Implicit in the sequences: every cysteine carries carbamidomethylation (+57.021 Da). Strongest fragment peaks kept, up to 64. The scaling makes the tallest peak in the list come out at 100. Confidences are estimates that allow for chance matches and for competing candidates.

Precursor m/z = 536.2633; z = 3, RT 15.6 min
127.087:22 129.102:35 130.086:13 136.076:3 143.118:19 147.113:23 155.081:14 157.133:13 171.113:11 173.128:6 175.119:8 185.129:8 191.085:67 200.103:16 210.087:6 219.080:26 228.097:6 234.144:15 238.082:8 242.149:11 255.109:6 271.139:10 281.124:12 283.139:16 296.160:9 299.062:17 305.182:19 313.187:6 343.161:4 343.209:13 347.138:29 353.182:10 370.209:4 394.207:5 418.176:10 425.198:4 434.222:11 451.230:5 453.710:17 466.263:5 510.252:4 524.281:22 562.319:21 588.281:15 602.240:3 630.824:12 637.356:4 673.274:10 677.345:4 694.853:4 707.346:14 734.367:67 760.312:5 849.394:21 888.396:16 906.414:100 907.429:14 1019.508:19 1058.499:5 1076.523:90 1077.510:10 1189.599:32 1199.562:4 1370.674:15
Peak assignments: 147.113 y1 +K | 234.144 y2 +S | 305.182 y3 +A | 434.222 y4 +E | 562.319 y5 +K | 677.345 y6 +D | 734.367 y7 +G | 849.394 y8 +D | 425.198 y8++ | 906.414 y9 +G | 453.710 y9++ | 1019.508 y10 +L | 510.252 y10++ | 1076.523 y11 +G | 1189.599 y12 +L | 630.824 y13++ +A | 694.853 y14++ +Q | 219.080 b2 +M(+15.99)A | 347.138 b3 +Q | 418.176 b4 +A | 588.281 b6 +LG | 129.102 y1-H2O | 130.086 y1-NH3 | 888.396 y9-H2O | 155.081 b2-CH4SO | 283.139 b3-CH4SO | 524.281 b6-CH4SO | 191.085 a2 | 143.118 int(LG-CO) | 157.133 int(AL-CO) | 171.113 int(LG) | 185.129 int(AL) | 200.103 int(AQ) | 242.149 int(ALG) | 271.139 int(AQA) | 313.187 int(QAL) | 343.161 int(GLGD) | 370.209 int(QALG)
Suggested sequence: M(+15.99)AQALGLGDGDKEASK - 0.99
Mods: oxidation on M1
Formula: C65H111N19O26S
Calculated monoisotopic mass: 1605.7668 Da
Error: +0.8 ppm
Matched intensity: 79%
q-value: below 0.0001
From protein: Zn(2)-C6 fungal-type domain-containing protein (SMACR_00746, A0A8S8ZZ74)
Measured neutral mass: 1605.768 Da
Residues whose order the peaks leave open: M1-A2

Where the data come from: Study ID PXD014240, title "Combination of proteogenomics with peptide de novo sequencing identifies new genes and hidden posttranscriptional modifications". The sample analysed here came from Sordaria macrospora. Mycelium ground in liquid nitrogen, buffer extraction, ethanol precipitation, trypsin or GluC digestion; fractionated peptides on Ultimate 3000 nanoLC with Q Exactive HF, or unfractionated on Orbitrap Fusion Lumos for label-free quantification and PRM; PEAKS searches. Sample details: strain: R19027 (wild type); genotype: wild type; genome: PRJNA391581; material: mycelium; time: 7 days; medium: BMM liquid medium; method: trypsin digestion, pH 8. The peptides result from digestion with trypsin.